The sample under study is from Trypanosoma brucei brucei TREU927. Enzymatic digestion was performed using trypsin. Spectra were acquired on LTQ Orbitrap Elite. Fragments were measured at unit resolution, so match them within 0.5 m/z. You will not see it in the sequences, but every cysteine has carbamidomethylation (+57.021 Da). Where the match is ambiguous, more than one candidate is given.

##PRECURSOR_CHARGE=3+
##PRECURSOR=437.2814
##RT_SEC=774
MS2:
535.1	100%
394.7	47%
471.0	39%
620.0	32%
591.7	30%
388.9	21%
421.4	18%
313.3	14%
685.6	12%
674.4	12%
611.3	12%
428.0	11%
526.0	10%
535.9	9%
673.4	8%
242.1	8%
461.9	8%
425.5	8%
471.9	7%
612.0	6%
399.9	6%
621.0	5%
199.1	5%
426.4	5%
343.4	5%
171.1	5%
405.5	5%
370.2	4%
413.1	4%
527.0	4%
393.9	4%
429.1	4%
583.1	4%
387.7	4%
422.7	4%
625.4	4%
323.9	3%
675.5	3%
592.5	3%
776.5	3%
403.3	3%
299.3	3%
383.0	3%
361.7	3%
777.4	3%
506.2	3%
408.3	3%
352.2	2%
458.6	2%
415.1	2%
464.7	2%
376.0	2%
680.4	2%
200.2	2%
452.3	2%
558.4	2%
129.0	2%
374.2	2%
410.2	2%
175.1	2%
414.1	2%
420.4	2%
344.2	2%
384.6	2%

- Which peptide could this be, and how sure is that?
  AGIQVRPSLLKK
Est. probability: 0.99

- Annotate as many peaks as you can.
  y9^2 535.1, y10^3 394.7, y8^2 471.0, y11^2 620.0, y10^2 591.7, b11^3 or y10-H2O^3 388.9, y7^2 421.4, b6^2 313.3, y6 685.6, y11-H2O^2 or y11-NH3^2 611.3, y9-H2O^2 526.0, b3 242.1, b9^2 or y8-H2O^2 461.9, y6^2 343.4, b6 625.4, b7^2 361.7, b4-H2O 352.2

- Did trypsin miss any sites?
  The number of missed sites is 1: after K11.

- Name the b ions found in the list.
  b3, b6 and b7.

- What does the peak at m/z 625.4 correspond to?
  You are looking at b6 at m/z 625.4, which corresponds to the first 6 residues (AGIQVR), charge 1+.